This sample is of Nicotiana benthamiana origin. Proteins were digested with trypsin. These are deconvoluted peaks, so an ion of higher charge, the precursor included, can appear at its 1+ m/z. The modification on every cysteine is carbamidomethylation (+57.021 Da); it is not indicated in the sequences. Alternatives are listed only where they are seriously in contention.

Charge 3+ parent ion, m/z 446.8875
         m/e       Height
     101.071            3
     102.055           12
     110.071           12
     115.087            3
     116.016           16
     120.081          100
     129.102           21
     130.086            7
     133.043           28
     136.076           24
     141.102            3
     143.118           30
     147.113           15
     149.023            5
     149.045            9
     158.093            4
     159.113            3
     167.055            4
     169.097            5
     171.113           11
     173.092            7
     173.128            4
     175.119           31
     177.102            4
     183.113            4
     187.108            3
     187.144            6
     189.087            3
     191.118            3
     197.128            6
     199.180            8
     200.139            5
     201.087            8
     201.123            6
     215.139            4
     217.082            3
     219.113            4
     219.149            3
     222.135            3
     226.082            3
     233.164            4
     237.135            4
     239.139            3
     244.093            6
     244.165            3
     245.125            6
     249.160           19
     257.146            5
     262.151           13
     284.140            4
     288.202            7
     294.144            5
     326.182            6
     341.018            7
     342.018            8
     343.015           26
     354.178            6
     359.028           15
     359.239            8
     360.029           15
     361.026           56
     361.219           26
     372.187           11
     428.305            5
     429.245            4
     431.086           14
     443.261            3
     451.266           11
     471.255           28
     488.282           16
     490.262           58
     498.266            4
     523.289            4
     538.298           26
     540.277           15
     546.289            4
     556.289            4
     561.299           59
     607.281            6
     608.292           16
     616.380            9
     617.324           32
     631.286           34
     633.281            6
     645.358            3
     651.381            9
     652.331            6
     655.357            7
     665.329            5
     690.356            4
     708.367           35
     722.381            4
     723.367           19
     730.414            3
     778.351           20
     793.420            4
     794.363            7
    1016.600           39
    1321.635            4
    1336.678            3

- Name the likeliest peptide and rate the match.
  1. KAGDVCFAEVSR - very high, 99%

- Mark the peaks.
  m/z 120.081: b3-H2O²⁺
m/z 561.299: y5
m/z 490.262: y4
m/z 708.367: y6
m/z 631.286: b6
m/z 175.119: y1
m/z 471.255: b5
m/z 133.043: Imm-C(cam)
m/z 361.219: y3
m/z 778.351: b7
m/z 262.151: y2
m/z 102.055: Imm-E
m/z 372.187: b4
m/z 245.125: y2-NH3
m/z 354.178: b4-H2O
m/z 244.093: internal AGD
m/z 200.139: b2
m/z 158.093: y1-NH3
m/z 183.113: b2-NH3
m/z 690.356: y6-H2O
m/z 443.261: a5

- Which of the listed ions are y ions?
  y1, y2, y3, y4, y5 and y6.

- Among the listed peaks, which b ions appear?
  b2, b4, b5, b6 and b7.